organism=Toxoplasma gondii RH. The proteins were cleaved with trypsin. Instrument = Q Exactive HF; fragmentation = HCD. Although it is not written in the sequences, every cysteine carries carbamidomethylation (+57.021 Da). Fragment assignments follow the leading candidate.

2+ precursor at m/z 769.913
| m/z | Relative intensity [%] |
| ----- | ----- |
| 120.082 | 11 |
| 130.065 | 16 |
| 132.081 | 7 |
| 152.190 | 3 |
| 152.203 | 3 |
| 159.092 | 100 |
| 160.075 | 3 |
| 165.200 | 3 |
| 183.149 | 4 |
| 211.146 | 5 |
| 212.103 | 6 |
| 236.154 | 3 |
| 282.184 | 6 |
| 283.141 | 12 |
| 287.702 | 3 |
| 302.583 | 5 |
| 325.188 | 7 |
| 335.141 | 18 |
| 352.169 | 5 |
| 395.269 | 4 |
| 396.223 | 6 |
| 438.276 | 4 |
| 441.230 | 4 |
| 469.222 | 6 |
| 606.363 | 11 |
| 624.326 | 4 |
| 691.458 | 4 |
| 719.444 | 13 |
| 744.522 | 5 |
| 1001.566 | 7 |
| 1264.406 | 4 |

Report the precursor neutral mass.
1537.811 Da, where the mass equals 2 times (m/z − 1.00728).

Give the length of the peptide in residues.
It has 13 residues.

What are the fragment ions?
- y2, 352.169
- b2, 211.146
- b4, 395.269
- b6, 606.363
- b7, 719.444
- b10, 1001.566
- a2, 183.149
- a7, 691.458
- int PN, 212.103
- int PIA, 282.184
- int APN, 283.141
- int PNI, 325.188
- int PANW, 469.222
- Imm-F, 120.082
- Imm-W, 159.092

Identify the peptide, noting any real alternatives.
LPIAPNIPANWWF (99%)

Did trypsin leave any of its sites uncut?
Missed cleavages: none.